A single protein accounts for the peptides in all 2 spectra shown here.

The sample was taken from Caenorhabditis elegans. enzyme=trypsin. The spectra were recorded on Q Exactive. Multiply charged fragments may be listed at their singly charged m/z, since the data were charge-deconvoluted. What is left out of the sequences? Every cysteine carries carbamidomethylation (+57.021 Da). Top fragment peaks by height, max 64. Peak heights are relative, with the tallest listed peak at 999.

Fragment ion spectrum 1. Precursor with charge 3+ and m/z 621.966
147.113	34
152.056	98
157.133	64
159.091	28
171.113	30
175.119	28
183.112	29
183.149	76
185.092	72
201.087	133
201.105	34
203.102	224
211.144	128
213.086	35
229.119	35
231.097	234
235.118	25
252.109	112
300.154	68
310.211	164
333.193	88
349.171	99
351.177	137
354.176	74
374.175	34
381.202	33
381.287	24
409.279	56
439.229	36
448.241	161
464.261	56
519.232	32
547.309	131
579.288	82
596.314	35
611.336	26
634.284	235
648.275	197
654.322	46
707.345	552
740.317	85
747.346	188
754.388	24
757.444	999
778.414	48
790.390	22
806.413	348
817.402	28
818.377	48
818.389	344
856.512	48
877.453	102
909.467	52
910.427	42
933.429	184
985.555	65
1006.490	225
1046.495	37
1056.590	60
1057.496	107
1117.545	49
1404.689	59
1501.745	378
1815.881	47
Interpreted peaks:
y1 +K 147.113
y2 +W 333.193
y5 +GDE 634.284
y7 +AL 818.389
y8 +D 933.429
b4 519.232
b5 +E 648.275
b6 +V 747.346
b6++ 374.175
b7 +A 818.377
b9 +ID 1046.495
b10 +A 1117.545
b7-CH4SO 754.388
a7 790.390
int EVA 300.154
immonium W 159.091
Best match: RM[Oxidation]SQEVAIDALGDEWK
Match confidence: firm

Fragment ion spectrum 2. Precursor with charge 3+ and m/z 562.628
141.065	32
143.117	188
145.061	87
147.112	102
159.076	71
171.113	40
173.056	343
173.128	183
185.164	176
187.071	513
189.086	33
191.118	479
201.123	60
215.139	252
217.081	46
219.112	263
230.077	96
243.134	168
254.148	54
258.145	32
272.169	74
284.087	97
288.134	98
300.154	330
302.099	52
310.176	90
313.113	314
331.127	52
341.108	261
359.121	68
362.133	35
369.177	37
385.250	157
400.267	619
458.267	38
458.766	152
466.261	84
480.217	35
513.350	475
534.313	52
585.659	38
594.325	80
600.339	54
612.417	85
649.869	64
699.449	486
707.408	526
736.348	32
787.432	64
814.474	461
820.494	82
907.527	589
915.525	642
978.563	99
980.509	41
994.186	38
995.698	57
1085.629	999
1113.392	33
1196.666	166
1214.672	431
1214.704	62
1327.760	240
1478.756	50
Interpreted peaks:
y1 +K 147.112
y3 +PR 400.267
y4 +L 513.350
y5 +V 612.417
y6 +S 699.449
y7 +D 814.474
y8 +T 915.525
y8++ 458.267
y10 +GL 1085.629
y11 +E 1214.672
y12 +I 1327.760
b2 +GD 173.056
b3 +G 230.077
b4 +E 359.121
y10-H2O++ 534.313
y11-H2O 1196.666
b4-H2O 341.108
a2 145.061
a4 331.127
int GL-CO 143.117
int GE-CO 159.076
int GL 171.113
int GE 187.071
int TD-CO 189.086
int LT 215.139
int TD 217.081
int EI 243.134
int DGE-H2O 284.087
int GEI 300.154
int DGE 302.099
Best match: GDGEIEGLTDSVLPRK
Match confidence: firm

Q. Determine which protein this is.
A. Small ribosomal subunit protein eS6 (rps-6, Q9NEN6).

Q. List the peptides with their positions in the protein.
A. RMSQEVAIDALGDEWK (31-46), GDGEIEGLTDSVLPRK (117-132).

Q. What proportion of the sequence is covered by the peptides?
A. 32 of 246 residues covered (13%).